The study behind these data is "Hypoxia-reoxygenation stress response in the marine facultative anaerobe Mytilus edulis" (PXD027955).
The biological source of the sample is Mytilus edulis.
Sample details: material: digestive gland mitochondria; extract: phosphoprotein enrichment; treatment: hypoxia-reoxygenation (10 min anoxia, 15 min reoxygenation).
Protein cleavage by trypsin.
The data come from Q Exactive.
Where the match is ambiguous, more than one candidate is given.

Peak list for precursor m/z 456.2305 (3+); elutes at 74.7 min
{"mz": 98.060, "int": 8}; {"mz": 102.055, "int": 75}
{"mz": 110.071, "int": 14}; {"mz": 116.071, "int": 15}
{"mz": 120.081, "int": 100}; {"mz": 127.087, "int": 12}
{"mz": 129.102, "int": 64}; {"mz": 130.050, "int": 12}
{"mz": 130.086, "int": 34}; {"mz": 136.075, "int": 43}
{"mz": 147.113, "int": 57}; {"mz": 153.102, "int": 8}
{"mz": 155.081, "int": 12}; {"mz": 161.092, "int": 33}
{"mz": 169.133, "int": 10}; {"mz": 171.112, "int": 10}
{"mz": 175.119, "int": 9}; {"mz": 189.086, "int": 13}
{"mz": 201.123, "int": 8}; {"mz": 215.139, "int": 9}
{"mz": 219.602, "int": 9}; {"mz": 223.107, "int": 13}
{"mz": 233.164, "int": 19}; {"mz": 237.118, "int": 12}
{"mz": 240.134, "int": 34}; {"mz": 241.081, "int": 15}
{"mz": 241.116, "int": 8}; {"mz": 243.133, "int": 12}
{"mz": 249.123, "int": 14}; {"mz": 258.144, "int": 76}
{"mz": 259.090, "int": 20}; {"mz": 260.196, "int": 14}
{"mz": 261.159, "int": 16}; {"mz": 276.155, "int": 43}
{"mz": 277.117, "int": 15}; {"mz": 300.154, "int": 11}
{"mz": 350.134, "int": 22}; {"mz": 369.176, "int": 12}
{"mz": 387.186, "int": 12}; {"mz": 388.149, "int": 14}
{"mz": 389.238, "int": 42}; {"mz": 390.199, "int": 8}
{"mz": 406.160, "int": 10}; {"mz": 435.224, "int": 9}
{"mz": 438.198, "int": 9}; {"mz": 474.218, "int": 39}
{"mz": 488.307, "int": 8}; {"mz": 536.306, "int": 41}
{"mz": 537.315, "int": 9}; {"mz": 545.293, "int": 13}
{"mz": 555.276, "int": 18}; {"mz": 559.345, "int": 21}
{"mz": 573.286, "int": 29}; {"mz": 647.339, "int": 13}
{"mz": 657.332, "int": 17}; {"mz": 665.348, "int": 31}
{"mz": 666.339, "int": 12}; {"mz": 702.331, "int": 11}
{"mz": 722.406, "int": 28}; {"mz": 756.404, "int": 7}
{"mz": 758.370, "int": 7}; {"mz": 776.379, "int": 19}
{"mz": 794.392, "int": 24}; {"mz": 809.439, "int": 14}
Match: unidentified
Measured neutral mass: 1365.670 Da